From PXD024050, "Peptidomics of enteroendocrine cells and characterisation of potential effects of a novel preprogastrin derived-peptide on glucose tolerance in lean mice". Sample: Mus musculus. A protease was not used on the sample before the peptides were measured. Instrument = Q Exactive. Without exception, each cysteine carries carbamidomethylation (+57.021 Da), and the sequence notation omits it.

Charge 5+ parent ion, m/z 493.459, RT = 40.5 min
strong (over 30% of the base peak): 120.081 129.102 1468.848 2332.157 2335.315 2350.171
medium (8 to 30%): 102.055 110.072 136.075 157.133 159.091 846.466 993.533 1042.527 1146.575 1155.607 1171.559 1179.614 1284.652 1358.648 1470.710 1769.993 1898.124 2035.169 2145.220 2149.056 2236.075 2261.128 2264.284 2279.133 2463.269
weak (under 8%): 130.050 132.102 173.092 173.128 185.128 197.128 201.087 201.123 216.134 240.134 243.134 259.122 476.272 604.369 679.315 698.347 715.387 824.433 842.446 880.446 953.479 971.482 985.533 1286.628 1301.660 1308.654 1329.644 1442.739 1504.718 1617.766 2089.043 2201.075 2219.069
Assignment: LAEKNRKDAEEWFNQKSKEL (fairly high)
Modified residues: none | Chemical formula: C108H171N31O35 | Theoretical neutral mass: 2462.2554 Da | Cleavages seen: 9 of 19 | Organism: Mus musculus
Peak identities: 102.055 immonium E, 120.081 immonium F, 132.102 y1, 157.133 a2, 159.091 immonium W, 173.092 internal AE-CO, 185.128 b2, 201.087 internal AE, 216.134 internal KS, 243.134 y2-H2O, 476.272 y4, 604.369 y5, 846.466 y7, 993.533 y8, 1155.607 b10, 1179.614 y9, 1284.652 b11, 1308.654 y10, 2261.128 y18-H2O, 2279.133 y18, 2332.157 b19, 2350.171 y19, 2463.269 p